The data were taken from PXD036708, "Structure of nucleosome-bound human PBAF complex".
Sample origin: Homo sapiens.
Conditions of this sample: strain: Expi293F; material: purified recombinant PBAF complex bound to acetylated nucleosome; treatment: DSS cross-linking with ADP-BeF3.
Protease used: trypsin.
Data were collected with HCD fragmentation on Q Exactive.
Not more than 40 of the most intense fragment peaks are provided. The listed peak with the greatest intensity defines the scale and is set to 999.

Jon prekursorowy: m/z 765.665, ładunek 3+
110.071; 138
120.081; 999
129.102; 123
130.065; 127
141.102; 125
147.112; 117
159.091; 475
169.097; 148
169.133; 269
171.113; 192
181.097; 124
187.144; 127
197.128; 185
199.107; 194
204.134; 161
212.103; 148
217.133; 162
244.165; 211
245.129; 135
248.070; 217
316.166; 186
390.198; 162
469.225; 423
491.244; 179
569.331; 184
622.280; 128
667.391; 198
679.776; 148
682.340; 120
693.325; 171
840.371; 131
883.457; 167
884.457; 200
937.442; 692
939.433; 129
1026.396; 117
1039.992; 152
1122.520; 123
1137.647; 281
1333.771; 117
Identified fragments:
mz,ion
147.112,y1
390.198,y3
491.244,y4
622.280,y5
693.325,y6
937.442,y8
469.225,y8²⁺
1122.520,y10
248.070,b2
1026.396,b8
129.102,y1-H2O
141.102,internal AP-CO
169.097,internal AP
217.133,internal PF-CO
245.129,internal PF
316.166,internal APF
120.081,imm(F)
159.091,imm(W)
Best hit: SC(+57.02)STFEQWFNAPFAMTGE(+57.02)K
Conf.: more likely than not